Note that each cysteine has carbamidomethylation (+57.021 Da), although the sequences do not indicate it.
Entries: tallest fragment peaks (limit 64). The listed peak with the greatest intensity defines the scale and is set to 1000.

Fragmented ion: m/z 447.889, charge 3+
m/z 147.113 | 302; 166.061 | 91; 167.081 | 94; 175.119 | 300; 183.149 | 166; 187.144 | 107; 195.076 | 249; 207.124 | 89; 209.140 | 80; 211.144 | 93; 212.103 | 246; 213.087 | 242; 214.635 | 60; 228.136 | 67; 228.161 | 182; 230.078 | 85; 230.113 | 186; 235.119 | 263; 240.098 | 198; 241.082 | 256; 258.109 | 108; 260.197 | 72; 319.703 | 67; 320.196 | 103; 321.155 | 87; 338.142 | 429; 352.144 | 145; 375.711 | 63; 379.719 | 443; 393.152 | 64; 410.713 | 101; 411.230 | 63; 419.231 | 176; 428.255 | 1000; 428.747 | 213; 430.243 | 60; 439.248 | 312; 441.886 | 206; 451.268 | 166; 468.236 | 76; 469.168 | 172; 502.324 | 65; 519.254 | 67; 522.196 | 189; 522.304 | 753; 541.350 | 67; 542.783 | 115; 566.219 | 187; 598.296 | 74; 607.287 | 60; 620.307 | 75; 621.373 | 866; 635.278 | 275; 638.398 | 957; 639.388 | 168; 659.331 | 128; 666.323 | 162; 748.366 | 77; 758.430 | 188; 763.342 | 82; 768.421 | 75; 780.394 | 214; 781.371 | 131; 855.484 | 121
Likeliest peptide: QEDNPHVALYR
Estimated confidence: 0.99
Close rivals: none
Elemental formula: C58H88N18O19 | Theoretical neutral mass: 1340.6473 Da | Backbone bonds with an ion: 7 of 10 | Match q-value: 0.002 | Protein: Hypoxia up-regulated protein 1 (HYOU1, A0A9L0R567) | Residues: 116-126 | Species: Equus caballus | Neutral mass: 1340.645 Da
Assigned peaks:
175.119: y1
230.113: a2
240.098: b2-H2O
241.082: b2-NH3
258.109: b2
321.155: y2-NH3
352.144: b6-H2O^2+
379.719: y6^2+
441.886: precursor-H2O^3+
451.268: y3
469.168: b4-H2O
522.304: y4
542.783: y9^2+
566.219: b5-H2O
598.296: y10-H2O^2+
621.373: y5
758.430: y6
855.484: y7

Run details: Sampled organism(s): Equus caballus. Conditions of this sample: material: seminal plasma. The peptides result from digestion with trypsin. Mass spectrometer Q Exactive HF, fragmentation HCD.